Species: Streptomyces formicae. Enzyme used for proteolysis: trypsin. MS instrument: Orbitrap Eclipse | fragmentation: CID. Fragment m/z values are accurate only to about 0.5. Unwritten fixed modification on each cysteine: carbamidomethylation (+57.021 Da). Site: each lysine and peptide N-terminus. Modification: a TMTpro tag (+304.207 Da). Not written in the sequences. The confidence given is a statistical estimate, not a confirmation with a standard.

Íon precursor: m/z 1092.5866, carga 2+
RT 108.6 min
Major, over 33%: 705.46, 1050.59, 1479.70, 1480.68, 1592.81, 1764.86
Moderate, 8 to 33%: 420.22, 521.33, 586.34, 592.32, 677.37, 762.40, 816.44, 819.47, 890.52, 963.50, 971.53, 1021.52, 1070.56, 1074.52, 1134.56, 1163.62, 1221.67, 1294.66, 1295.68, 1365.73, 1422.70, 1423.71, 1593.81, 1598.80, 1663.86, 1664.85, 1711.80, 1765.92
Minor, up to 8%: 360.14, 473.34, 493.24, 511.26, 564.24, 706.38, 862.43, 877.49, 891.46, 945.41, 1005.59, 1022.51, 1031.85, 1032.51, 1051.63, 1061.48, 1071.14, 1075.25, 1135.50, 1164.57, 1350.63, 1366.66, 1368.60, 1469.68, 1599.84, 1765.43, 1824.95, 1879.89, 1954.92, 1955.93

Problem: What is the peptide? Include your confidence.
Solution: DTALGGAMLSFTELLNAR
How sure: 0.99

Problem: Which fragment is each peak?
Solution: y3 = 360.14, b1 = 420.22, y4 = 473.34, a2 = 493.24, b2 = 521.33, a3 = 564.24, y5 = 586.34, b3 = 592.32, a4 = 677.37, b4 = 705.46, b4 isotope = 706.38, b5 = 762.40, y7 = 816.44, b6 = 819.47, a7 = 862.43, b7 = 890.52, b7 isotope = 891.46, y8-H2O = 945.41, y8 = 963.50, b8 = 1021.52, b8 isotope = 1022.51, y9-H2O = 1032.51, y9 = 1050.59, y9 isotope = 1051.63, b9 = 1134.56, b9 isotope = 1135.50, y10 = 1163.62, y10 isotope = 1164.57, b10 = 1221.67, y11 = 1294.66, y11 isotope = 1295.68, b11-H2O = 1350.63, y12 = 1365.73, y12 isotope = 1366.66, b11 = 1368.60, y13 = 1422.70, y13 isotope = 1423.71, b12 = 1469.68, y14 = 1479.70, y14 isotope = 1480.68, y15 = 1592.81, y15 isotope = 1593.81, b13 = 1598.80, b13 isotope = 1599.84, y16 = 1663.86, y16 isotope = 1664.85, b14 = 1711.80, y17 = 1764.86, b15 = 1824.95

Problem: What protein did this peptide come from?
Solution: Glutamate permease (KY5_5907c, A0A291QHK8), residues 211 to 228.